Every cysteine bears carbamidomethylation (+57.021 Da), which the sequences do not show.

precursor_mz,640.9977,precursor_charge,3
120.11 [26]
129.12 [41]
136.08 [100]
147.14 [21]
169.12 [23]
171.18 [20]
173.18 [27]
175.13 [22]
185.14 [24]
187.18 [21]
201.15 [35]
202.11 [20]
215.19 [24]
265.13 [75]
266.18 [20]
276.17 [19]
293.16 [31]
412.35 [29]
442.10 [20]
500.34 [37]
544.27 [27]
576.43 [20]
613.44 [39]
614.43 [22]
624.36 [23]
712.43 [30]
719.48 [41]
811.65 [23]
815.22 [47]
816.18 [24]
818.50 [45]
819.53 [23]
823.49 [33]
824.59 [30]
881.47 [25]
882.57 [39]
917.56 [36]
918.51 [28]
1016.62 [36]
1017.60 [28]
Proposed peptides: {"YEPATTEIVVVADEEKK": "90%"}
Elemental formula: C85H137N19O31; Theoretical neutral mass: 1919.9728 Da; Precursor mass error: -0.8 ppm; Share of listed intensity explained: 46%; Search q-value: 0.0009; Residues the ladder does not order: Y1-E2, P3-I8, A12-K16
Explained peaks:
147.14 y(1)
719.48 y(6)
818.50 y(7)
917.56 y(8)
1016.62 y(9)
815.22 y(15)^2
293.16 b(2)
129.12 y(1)-H2O
276.17 b(2)-NH3
544.27 b(5)-H2O
265.13 a(2)
136.08 imm Y
819.53 y(7)+i
1017.60 y(9)+i

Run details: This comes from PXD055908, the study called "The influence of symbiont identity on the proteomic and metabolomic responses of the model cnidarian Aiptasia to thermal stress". The sample was prepared from Exaiptasia diaphana. The sample: material: host tissue fraction (symbionts removed). The digestion used trypsin. Peptides were fragmented with HCD and the spectra were recorded on Orbitrap Fusion Lumos. Fragments were measured at unit resolution, so match them within 0.5 m/z.